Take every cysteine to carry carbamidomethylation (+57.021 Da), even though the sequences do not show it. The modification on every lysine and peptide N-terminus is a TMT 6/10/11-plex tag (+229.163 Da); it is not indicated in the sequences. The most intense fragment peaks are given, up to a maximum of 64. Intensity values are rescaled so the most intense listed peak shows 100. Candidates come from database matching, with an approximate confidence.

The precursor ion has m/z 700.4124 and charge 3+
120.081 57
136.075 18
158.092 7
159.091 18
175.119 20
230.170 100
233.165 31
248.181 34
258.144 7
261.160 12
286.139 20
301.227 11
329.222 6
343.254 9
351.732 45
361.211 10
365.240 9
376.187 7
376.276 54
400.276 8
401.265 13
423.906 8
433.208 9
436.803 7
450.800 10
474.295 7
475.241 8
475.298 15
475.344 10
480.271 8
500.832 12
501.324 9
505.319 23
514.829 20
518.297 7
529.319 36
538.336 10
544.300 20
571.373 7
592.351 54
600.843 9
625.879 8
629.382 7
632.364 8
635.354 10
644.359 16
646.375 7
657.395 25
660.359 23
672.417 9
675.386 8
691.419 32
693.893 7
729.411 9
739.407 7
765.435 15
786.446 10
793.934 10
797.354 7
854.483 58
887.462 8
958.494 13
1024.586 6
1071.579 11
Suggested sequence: KDVVQLGDVVQGVER
How sure: 0.99
Calculated mass: 2098.2152 Da | Matched intensity: 26% | Backbone bonds with an ion: 7 of 14 | Protein: Sirtuin 3 (Sirt3, A0A8I5XWT5) | Precursor neutral mass: 2098.215 Da | Order not shown by the fragments: K1-D2, G7-D8, V9-E14
Marked peaks:
120.081 57 n/a
136.075 18 n/a
158.092 7 y1-NH3
159.091 18 n/a
175.119 20 y1
230.170 100 cleaved tag
233.165 31 n/a
248.181 34 n/a
258.144 7 n/a
261.160 12 n/a
286.139 20 n/a
301.227 11 n/a
329.222 6 n/a
343.254 9 n/a
351.732 45 b2++
361.211 10 n/a
365.240 9 n/a
376.187 7 n/a
376.276 54 n/a
400.276 8 n/a
401.265 13 b3++
423.906 8 n/a
433.208 9 n/a
436.803 7 n/a
450.800 10 b4++
474.295 7 n/a
475.241 8 n/a
475.298 15 n/a
475.344 10 n/a
480.271 8 n/a
500.832 12 n/a
501.324 9 n/a
505.319 23 n/a
514.829 20 b5++
518.297 7 n/a
529.319 36 n/a
538.336 10 n/a
544.300 20 n/a
571.373 7 b6++
592.351 54 n/a
600.843 9 n/a
625.879 8 n/a
629.382 7 n/a
632.364 8 n/a
635.354 10 n/a
644.359 16 n/a
646.375 7 n/a
657.395 25 b8++
660.359 23 n/a
672.417 9 n/a
675.386 8 n/a
691.419 32 n/a
693.893 7 n/a
729.411 9 n/a
739.407 7 n/a
765.435 15 n/a
786.446 10 y7
793.934 10 n/a
797.354 7 n/a
854.483 58 n/a
887.462 8 n/a
958.494 13 y9
1024.586 6 n/a
1071.579 11 y10

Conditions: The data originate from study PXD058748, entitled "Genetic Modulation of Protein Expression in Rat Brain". The sample under study is from Rattus norvegicus. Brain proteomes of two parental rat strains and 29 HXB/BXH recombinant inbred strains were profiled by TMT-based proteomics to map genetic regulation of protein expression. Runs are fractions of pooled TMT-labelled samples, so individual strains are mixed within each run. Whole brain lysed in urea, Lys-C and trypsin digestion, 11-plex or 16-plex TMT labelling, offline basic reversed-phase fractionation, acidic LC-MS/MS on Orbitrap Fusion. Conditions of this sample: material: whole brain. Digestion of the proteins employed trypsin. The measurements used Orbitrap Fusion as the mass spectrometer and HCD for fragmentation.